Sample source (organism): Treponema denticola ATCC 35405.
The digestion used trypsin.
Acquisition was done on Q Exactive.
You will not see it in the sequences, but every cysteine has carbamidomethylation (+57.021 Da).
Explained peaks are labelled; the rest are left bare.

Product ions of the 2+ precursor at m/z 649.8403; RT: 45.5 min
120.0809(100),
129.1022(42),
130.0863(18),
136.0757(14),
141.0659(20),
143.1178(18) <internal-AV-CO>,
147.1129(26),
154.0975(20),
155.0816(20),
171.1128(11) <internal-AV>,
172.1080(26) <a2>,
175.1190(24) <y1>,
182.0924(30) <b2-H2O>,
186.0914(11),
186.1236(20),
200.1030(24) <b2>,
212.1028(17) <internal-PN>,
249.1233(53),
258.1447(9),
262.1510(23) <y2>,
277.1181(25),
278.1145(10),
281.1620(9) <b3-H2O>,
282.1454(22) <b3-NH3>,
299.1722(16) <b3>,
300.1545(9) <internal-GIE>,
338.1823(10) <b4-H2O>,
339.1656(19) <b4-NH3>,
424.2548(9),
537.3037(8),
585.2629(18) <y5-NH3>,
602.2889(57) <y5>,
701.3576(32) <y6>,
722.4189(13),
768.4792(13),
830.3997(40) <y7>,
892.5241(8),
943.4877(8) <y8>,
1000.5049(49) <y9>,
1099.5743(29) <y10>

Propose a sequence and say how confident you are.
QAVGIEVPNESR
Confidence: 0.99